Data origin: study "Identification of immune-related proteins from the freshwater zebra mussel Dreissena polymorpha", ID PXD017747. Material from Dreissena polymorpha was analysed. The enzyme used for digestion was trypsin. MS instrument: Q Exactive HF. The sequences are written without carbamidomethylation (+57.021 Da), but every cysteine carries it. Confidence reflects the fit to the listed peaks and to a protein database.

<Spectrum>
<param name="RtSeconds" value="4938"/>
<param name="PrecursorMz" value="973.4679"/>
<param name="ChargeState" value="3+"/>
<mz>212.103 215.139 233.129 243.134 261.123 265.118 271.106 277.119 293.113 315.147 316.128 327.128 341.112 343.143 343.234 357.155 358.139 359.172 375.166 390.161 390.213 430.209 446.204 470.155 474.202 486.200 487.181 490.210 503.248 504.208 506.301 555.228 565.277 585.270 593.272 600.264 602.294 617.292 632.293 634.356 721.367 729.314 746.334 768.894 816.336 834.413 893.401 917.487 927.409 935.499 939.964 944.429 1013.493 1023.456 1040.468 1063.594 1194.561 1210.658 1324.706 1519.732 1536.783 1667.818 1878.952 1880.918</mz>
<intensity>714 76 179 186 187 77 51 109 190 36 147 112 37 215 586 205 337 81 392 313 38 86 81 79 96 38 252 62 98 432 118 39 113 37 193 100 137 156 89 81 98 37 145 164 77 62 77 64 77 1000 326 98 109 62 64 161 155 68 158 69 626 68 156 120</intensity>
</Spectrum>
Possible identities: {"NPYEIEFFPNMPDNFKPGFGAYPVK": "99%"}
PTMs: none
Molecular formula: C140H192N30O37S
Monoisotopic mass: 2917.3785 Da
Intensity explained: 82%
Bond coverage: 16 of 24
Protein: Uncharacterized protein (DPMN_108715, A0A9D4K9F4)
Location: 378-402
Protein's organism: Dreissena polymorpha
Precursor neutral mass: 2917.382 Da
What each peak is:
| m/z | ion |
|---|---|
| 212.103 | b2+ |
| 215.139 | internal-EI-CO |
| 233.129 | internal-PY-CO |
| 243.134 | internal-EI |
| 261.123 | internal-PY |
| 265.118 | internal-YE-CO |
| 277.119 | internal-EF |
| 293.113 | internal-YE |
| 327.128 | internal-PDN |
| 343.143 | internal-PNM |
| 343.234 | y3+ |
| 357.155 | b3-H2O+ |
| 358.139 | b3-NH3+ |
| 359.172 | internal-FPN |
| 375.166 | b3+ |
| 390.213 | internal-NFK |
| 430.209 | internal-PGFGA |
| 474.202 | internal-PDNF |
| 486.200 | b4-H2O+ |
| 487.181 | b4-NH3+ |
| 490.210 | internal-FPNM |
| 503.248 | internal-PYEI |
| 504.208 | b4+ |
| 506.301 | y4+ |
| 593.272 | internal-PGFGAY |
| 600.264 | b5-NH3+ |
| 602.294 | internal-PDNFK |
| 617.292 | b5+ |
| 632.293 | internal-PYEIE |
| 634.356 | y6+ |
| 729.314 | b6-NH3+ |
| 746.334 | b6+ |
| 768.894 | y14++ |
| 834.413 | y15++ |
| 893.401 | b7+ |
| 935.499 | y9+ |
| 939.964 | y17++ |
| 1013.493 | y18++ |
| 1040.468 | b8+ |
| 1063.594 | y10+ |
| 1210.658 | y11+ |
| 1324.706 | y12+ |
| 1536.783 | y14+ |
| 1667.818 | y15+ |